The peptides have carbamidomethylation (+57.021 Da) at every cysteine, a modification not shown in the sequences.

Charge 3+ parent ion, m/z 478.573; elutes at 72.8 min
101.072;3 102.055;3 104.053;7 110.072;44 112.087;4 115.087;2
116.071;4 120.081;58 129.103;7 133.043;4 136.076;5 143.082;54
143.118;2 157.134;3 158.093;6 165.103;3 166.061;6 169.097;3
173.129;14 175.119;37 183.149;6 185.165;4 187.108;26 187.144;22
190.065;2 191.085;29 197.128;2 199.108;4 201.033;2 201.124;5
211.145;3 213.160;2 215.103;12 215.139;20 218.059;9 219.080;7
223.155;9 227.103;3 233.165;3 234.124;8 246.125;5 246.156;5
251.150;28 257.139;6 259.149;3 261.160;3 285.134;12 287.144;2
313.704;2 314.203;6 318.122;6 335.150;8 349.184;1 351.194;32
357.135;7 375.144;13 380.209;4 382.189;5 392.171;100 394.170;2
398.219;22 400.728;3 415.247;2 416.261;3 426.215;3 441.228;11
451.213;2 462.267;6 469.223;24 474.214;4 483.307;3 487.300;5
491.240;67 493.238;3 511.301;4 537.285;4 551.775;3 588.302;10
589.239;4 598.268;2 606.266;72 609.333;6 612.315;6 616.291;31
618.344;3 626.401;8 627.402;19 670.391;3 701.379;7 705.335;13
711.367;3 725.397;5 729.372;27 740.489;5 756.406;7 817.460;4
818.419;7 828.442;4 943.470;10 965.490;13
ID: SMLHFLVDVGCR 0.99
Theoretical neutral mass: 1432.6955 Da | Intensity explained: 69% | Bonds covered: 10 of 11 | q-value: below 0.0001 | Protein: Carbamoyl phosphate synthase small chain (carA, Q1D6L7) | Stretches of unproven order: S1-M2
Fragment assignments: 104.053 is imm M; 110.072 is imm H; 112.087 is imm R-NH3; 120.081 is imm F; 133.043 is imm C(cam); 158.093 is y_1-NH3; 175.119 is y_1; 185.165 is internal LV-CO; 187.108 is internal VD-CO; 190.065 is internal GC-CO; 191.085 is a_2; 213.160 is internal LV; 215.103 is internal VD; 218.059 is internal GC; 219.080 is b_2; 223.155 is internal LH-CO; 233.165 is internal FL-CO; 246.125 is y_4++; 251.150 is internal LH; 257.139 is internal HF-CO; 261.160 is internal FL; 285.134 is internal HF; 318.122 is y_2-NH3; 335.150 is y_2; 375.144 is y_3-NH3; 382.189 is internal MLH; 392.171 is y_3; 398.219 is internal LHF; 441.228 is a_4; 451.213 is b_4-H2O; 469.223 is b_4; 474.214 is y_4-NH3; 491.240 is y_4; 511.301 is internal LHFL; 551.775 is y_9++; 589.239 is y_5-NH3; 606.266 is y_5; 616.291 is b_5; 701.379 is a_6; 705.335 is y_6; 711.367 is b_6-H2O; 729.372 is b_6; 818.419 is y_7; 828.442 is b_7; 943.470 is b_8; 965.490 is y_8

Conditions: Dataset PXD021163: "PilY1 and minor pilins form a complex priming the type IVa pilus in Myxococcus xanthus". organism=Myxococcus xanthus DK 1622. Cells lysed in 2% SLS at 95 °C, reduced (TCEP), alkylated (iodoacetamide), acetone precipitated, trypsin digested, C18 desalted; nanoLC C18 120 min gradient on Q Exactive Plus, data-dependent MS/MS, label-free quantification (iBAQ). The sample: strain: DK1622 derivative. The protein sample was treated with trypsin for digestion.